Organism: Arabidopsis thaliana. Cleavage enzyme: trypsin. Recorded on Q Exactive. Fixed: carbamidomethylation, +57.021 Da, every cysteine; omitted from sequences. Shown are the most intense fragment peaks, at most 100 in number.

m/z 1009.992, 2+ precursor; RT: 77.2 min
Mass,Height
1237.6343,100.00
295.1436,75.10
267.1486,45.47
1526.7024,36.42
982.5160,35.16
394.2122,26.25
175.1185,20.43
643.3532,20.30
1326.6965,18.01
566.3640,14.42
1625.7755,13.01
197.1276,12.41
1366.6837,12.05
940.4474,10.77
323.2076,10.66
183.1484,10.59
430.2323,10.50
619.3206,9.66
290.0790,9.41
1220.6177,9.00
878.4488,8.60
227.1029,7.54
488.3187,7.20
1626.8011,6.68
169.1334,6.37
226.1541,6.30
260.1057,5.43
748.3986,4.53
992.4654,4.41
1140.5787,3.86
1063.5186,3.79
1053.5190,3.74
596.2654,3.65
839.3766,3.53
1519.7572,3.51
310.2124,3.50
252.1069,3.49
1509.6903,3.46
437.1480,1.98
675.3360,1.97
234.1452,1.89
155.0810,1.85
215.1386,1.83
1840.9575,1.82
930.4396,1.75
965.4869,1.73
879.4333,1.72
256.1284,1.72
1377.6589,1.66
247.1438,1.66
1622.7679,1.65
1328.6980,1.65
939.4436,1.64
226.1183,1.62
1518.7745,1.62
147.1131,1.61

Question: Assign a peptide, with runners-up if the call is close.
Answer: FFVVCEPGTPHMESLLR
Confidence in the match: 0.99
Runners-up: none

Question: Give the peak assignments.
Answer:
155.0810	int. PG
175.1185	y1+
227.1029	int. EP
247.1438	int. FV
256.1284	int. PGT
260.1057	int. VC
267.1486	a2+
290.0790	int. CE
295.1436	b2+
394.2122	b3+
488.3187	y4+
619.3206	y11++
748.3986	y6+
965.4869	y8-NH3+
982.5160	y8+
1140.5787	y10+
1220.6177	y11-NH3+
1237.6343	y11+
1366.6837	y12+
1509.6903	y13-NH3+
1526.7024	y13+
1625.7755	y14+

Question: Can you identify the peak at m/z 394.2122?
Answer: The signal at m/z 394.2122 is annotated b3+: the first 3 residues (FFV), charge 1+.

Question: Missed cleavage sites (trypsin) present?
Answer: None present.